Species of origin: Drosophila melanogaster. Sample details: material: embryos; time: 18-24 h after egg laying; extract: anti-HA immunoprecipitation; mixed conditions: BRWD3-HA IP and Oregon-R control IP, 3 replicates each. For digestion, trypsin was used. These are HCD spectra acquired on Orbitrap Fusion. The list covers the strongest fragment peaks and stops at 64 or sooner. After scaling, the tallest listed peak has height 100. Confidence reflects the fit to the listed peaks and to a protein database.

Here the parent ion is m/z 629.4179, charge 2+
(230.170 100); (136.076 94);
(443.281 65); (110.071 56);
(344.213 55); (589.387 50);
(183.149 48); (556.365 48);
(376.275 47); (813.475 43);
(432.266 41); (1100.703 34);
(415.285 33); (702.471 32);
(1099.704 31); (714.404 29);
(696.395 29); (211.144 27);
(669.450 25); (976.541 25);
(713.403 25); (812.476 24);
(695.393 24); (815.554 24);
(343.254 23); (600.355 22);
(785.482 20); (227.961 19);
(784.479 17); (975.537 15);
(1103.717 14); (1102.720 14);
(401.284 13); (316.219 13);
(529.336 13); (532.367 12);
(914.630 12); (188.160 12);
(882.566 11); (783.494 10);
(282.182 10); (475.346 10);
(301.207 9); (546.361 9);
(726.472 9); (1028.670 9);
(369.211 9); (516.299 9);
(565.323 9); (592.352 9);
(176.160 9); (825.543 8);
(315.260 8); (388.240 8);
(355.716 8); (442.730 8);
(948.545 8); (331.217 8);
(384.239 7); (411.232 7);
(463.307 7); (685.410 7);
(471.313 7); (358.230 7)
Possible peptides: {"[TMT6plex]-NVILGGVK[TMT6plex]": "high, 99%"}
Molecular formula: C52[13C]8H106N12[15N]2O14
Calculated monoisotopic mass: 1256.8222 Da
Precursor mass error: -0.8 ppm
Explained intensity: 38%
Bond coverage: 7 of 7
Protein match: E1 ubiquitin-activating enzyme (Uba1, Q8T0L3)
Neutral mass: 1256.821 Da
Stretches of unproven order: none
Ion assignments: whole tag at 230.170, b2 at 443.281, b1 at 344.213, y4 at 589.387, b3 at 556.365, y1 at 376.275, a2 at 415.285, y5 at 702.471, b4 at 669.450, y6 at 815.554, a1 at 316.219, y3 at 532.367, y7 at 914.630, b7 at 882.566, b6 at 783.494, y2 at 475.346, b5 at 726.472